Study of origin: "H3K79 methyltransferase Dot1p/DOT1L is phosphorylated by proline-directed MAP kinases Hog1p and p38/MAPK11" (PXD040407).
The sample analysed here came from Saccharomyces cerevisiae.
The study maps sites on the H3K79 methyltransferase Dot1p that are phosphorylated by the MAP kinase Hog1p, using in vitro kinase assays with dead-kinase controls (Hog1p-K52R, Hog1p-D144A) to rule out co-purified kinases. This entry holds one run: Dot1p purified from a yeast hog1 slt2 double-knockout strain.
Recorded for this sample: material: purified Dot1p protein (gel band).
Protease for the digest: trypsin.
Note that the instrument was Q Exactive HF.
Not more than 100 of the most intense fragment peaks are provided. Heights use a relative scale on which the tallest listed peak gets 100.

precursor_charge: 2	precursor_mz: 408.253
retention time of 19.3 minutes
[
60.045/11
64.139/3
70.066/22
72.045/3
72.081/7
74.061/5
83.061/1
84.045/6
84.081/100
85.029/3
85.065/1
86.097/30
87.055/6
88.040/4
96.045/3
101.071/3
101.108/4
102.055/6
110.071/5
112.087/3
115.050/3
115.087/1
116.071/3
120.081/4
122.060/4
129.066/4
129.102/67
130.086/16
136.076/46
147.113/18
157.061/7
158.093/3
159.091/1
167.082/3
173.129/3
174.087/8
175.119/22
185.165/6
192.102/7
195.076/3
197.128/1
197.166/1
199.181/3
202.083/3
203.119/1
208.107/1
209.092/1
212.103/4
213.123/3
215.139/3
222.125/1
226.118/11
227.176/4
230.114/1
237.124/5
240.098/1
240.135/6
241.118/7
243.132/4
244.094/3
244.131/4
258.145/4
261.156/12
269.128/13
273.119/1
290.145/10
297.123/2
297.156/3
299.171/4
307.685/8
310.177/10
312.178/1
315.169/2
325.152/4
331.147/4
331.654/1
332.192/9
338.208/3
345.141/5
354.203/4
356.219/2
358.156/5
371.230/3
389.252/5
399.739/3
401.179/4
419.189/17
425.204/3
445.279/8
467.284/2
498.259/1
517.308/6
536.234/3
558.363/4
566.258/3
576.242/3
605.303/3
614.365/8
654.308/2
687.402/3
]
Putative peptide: KEILANK
Reliability: 99%
Other possibilities: -
Modifications: none; Chemical formula: C36H66N10O11; Monoisotopic mass: 814.4913 Da; Explained intensity: 45%; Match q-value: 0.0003; Protein match: Inactive deaminase YJL070C (YJL070C, P40361); Species: Saccharomyces cerevisiae
Fragment matches: 147.11 is y1, 261.16 is y2, 332.19 is y3, 445.28 is y4, 558.36 is y5, 687.40 is y6, 258.15 is b2, 371.23 is b3, 129.10 is y1-H2O, 130.09 is y1-NH3, 244.13 is y2-NH3, 315.17 is y3-NH3, 240.14 is b2-H2O, 241.12 is b2-NH3, 354.20 is b3-NH3, 467.28 is b4-NH3, 101.11 is a1, 399.74 is p-NH3²⁺, 84.05 is Imm-E-H2O, 84.08 is Imm-K-NH3, 86.10 is Imm-L/I, 87.06 is Imm-N, 102.06 is Imm-E